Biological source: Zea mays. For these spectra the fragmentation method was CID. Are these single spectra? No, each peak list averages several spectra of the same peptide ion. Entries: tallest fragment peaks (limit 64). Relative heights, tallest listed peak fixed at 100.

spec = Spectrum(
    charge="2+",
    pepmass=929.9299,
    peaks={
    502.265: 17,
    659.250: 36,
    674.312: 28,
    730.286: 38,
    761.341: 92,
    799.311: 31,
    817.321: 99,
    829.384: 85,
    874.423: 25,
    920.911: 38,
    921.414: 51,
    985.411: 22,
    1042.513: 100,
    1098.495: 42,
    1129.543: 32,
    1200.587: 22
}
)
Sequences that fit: {"GGSPSTGDASPAISGDGGAAAR": "90%"}
Mods: none | Formula: C73H119N25O32 | Share of listed intensity explained: 100% | Residues the ladder does not order: G1-S3, P4-D8, P11-A12, G15-D16, G17-R22
Peak annotations: y12 = 1042.513, b10 = 817.321, y9 = 761.341, y19++ = 829.384, parent-NH3++ = 921.414, b13 = 1098.495, b9 = 730.286, parent-H2O++ = 920.911, b8 = 659.250, y13 = 1129.543, b10-H2O = 799.311, y8 = 674.312, y10 = 874.423, y14 = 1200.587, b12 = 985.411, y6 = 502.265